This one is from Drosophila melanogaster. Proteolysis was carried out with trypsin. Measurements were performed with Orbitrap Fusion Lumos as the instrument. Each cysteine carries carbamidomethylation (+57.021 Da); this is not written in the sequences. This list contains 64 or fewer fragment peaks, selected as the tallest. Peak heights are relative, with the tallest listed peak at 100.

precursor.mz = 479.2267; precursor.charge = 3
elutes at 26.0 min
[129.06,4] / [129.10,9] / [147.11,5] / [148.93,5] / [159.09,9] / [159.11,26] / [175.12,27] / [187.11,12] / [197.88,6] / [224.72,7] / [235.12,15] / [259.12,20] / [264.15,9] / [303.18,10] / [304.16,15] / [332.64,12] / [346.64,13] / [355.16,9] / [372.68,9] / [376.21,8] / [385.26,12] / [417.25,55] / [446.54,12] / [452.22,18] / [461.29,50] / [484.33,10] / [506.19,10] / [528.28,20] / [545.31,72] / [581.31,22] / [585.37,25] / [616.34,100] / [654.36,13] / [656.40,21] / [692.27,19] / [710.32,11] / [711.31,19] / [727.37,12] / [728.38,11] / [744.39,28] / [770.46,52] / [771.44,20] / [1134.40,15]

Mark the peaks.
175.12: y1 +R
304.16: y2 +E
417.25: y3 +I
545.31: y4 +Q
616.34: y5 +A
744.39: y6 +Q
506.19: b4
692.27: b5 +W
346.64: b5^2
528.28: y4-17
264.15: y4-18^2
727.37: y6-17

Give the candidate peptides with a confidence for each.
M[Oxidation]DKDWQAQIER, secure

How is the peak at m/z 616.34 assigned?
m/z 616.34 is y5: the last 5 residues (AQIER), charge 1+.

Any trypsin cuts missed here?
1, located after K3.

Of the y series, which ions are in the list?
y1, y2, y3, y4, y5 and y6.

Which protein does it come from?
GTP-binding nuclear protein Ran (Ran, Q9VZ23), residues 189 to 199.